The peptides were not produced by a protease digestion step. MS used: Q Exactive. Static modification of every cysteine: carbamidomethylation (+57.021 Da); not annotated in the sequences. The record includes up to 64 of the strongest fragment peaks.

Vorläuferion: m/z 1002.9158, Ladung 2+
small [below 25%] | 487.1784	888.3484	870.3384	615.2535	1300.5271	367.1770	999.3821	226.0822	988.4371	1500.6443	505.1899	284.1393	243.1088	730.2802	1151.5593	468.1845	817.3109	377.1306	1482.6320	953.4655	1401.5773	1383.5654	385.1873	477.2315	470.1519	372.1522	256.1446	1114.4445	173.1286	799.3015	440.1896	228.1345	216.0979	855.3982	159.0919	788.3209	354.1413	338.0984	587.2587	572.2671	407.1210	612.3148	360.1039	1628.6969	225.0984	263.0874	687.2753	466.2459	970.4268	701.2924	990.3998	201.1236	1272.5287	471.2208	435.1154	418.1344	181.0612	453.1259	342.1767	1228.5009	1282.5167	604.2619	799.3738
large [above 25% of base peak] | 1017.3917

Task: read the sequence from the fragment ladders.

The precursor has m/z 1002.9158 and charge 2+, which gives a neutral mass of 2003.817 Da.

y series read C-terminus first; origin at water plus a proton (19.018):
y2 263.0874: +244.0696 = a gap consistent with D + E, or M(+15.99) + P
y3 377.1306: +114.0432 = N
y4 505.1899: +128.0593 = Q
y5 604.2619: +99.0720 = V
y ion 988.4371: +384.1752 = unidentified residues
The gap from the last y ion to the whole peptide (MH+) is 1016.39, which corresponds to unidentified residues

b series read N-terminus first; origin at a proton (1.007):
b ion 468.1845: +467.1772 = unidentified residues
b ion 615.2535: +147.0690 = F
b ion 730.2802: +115.0267 = D
b ion 817.3109: +87.0307 = S
b ion 888.3484: +71.0375 = A
b ion 1017.3917: +129.0433 = E
b ion 1114.4445: +97.0528 = P
b ion 1300.5271: +186.0826 = W
b ion 1401.5773: +101.0502 = T
b ion 1500.6443: +99.0670 = V
b ion 1628.6969: +128.0526 = Q
Gap from the last b ion to MH+ - H2O: 358.12 = unidentified residues

The steps fix <467.1772>FDSAEPWTVQN<244.0696>, where a mass stands for residues that they leave open.

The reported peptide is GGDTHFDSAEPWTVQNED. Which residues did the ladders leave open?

467.1772 = GGDTH (calculated 467.176)
244.0696 = ED (calculated 244.070)
Whole peptide: calculated 2003.813 Da, measured 2003.817.

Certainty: 0.99
Fragment matches: 263.0874 = y2; 377.1306 = y3; 505.1899 = y4; 604.2619 = y5; 988.4371 = y8; 468.1845 = b5; 615.2535 = b6; 730.2802 = b7; 817.3109 = b8; 888.3484 = b9; 1017.3917 = b10; 1114.4445 = b11; 1300.5271 = b12; 1401.5773 = b13; 701.2924 = b13++; 1500.6443 = b14; 1628.6969 = b15; 360.1039 = y3-NH3; 487.1784 = y4-H2O; 970.4268 = y8-H2O; 799.3015 = b8-H2O; 870.3384 = b9-H2O; 999.3821 = b10-H2O; 1282.5167 = b12-H2O; 1383.5654 = b13-H2O; 1482.6320 = b14-H2O; 440.1896 = a5; 587.2587 = a6; 1272.5287 = a12; 173.1286 = int. TV-CO; 201.1236 = int. TV; 228.1345 = int. VQ; 243.1088 = int. QN; 256.1446 = int. PW-CO; 284.1393 = int. PW; 342.1767 = int. VQN; 354.1413 = int. DTH; 367.1770 = int. PWT-H2O; 372.1522 = int. QNE; 385.1873 = int. PWT; 471.2208 = int. VQNE; 612.3148 = int. PWTVQ; 159.0919 = immonium W